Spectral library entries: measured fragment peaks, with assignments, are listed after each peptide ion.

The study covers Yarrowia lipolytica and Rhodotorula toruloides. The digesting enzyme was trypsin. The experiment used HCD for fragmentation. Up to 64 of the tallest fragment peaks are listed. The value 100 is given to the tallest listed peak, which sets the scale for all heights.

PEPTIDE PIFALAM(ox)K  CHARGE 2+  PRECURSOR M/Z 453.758
110.070	5	?
120.080	4	imm. F
129.101	7	y1-H2O
130.085	3	y1-NH3
147.111	8	y1
157.120	2	?
157.132	18	internal AL-CO
159.091	9	?
178.316	4	?
178.332	2	?
183.148	100	a2
185.127	4	internal AL
199.180	1	?
211.143	37	b2
212.102	1	?
212.138	1	?
219.112	2	internal FA
230.148	4	y2-CH4SO
231.112	2	?
233.163	1	?
253.093	4	?
260.197	2	?
276.135	3	y2-H2O
294.147	9	y2
301.186	4	y3-CH4SO
332.194	5	internal IFA
352.190	2	?
352.691	2	?
358.212	6	b3
358.670	4	?
365.184	11	y3
374.137	2	?
382.153	1	?
400.161	7	?
403.234	4	internal FALA
414.270	4	y4-CH4SO
419.187	2	?
421.759	11	precursor-CH4SO++
426.617	2	?
429.247	4	b4
445.174	1	?
478.267	7	y4
485.308	6	y5-CH4SO
486.263	2	?
513.244	14	?
513.449	1	?
542.329	3	b5
547.283	8	?
549.306	17	y5
550.264	2	?
593.327	8	?
613.369	3	b6
626.331	4	?
632.375	47	y6-CH4SO
678.359	2	?
696.373	90	y6
703.381	2	?
703.901	2	?
704.361	6	?
721.385	11	?
733.361	11	?
745.461	11	y7-CH4SO
809.458	22	y7
Match confidence: almost certain, 99%

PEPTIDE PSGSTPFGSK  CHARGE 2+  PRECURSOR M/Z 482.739
110.071	6	?
113.768	3	?
120.080	6	imm. F
129.101	9	y1-H2O
130.086	6	y1-NH3
136.075	16	?
147.112	10	y1
157.096	20	a2
159.075	4	?
178.314	19	?
185.091	16	b2
250.849	5	?
269.044	4	?
278.154	5	?
291.168	8	y3
294.198	4	?
302.150	4	internal PFG
450.254	6	?
473.737	6	precursor-H2O++
535.286	23	y5
538.771	8	?
636.334	10	y6
723.369	10	y7
780.388	51	y8
849.407	6	y9-H2O
867.420	100	y9
Match confidence: almost certain, 99%

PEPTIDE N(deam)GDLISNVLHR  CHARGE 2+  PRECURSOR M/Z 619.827
110.071	6	imm. H
120.081	13	?
129.102	4	?
136.076	9	?
147.112	6	?
159.092	3	?
174.055	3	?
175.119	14	y1
178.318	5	?
199.180	3	?
201.124	3	internal IS
203.103	3	?
215.139	4	?
216.099	3	?
217.082	7	?
231.098	6	?
233.165	4	?
249.160	6	?
272.089	4	?
277.154	3	?
286.139	3	internal GDL
288.083	52	b3
290.099	5	?
312.178	12	y2
330.166	6	?
345.185	3	?
356.147	4	?
373.174	12	a4
391.148	15	?
401.168	30	b4
425.264	9	y3
445.197	5	?
476.293	12	y8++
486.252	3	?
506.246	3	?
514.253	6	b5
524.334	7	y4
533.806	6	y9++
552.777	4	?
562.318	8	y10++
601.254	6	?
602.317	3	?
610.313	4	?
610.821	13	precursor-H2O++
638.377	15	y5
676.359	5	?
700.386	3	?
708.389	4	y6-NH3
725.409	100	y6
756.921	5	?
790.416	6	?
802.393	3	?
809.343	6	?
813.462	3	?
814.398	7	b8
821.451	3	?
838.493	46	y7
838.665	3	?
871.945	4	?
932.467	4	?
949.493	5	?
951.575	6	y8
992.469	4	?
1064.530	5	?
Match confidence: almost certain, 99%

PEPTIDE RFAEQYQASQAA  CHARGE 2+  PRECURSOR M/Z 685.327
110.070	17	?
121.122	8	?
126.191	8	?
136.074	31	imm. Y
148.219	79	?
148.239	17	?
161.091	12	y2
166.061	20	?
178.313	15	?
178.327	19	?
216.096	41	internal SQ
271.139	15	y3-H2O
287.134	27	internal QAS
292.130	16	internal QY
295.116	27	?
303.922	11	?
313.128	34	?
398.191	16	b6++
424.155	16	?
442.168	19	?
462.217	41	b7++
497.740	70	b8++
504.250	19	b4
539.186	43	?
548.231	25	?
557.194	61	?
596.285	19	b10-H2O++
606.850	14	?
631.794	33	b11-H2O++
632.309	52	b5
640.801	59	b11++
662.306	14	?
666.824	24	?
667.283	76	?
675.823	49	?
676.310	48	precursor-H2O++
795.373	46	b6
838.387	13	?
923.434	100	b7
966.464	37	?
994.469	95	b8
1063.482	23	b9-H2O
1081.494	48	b9
1209.549	38	b10
Match confidence: almost certain, 99%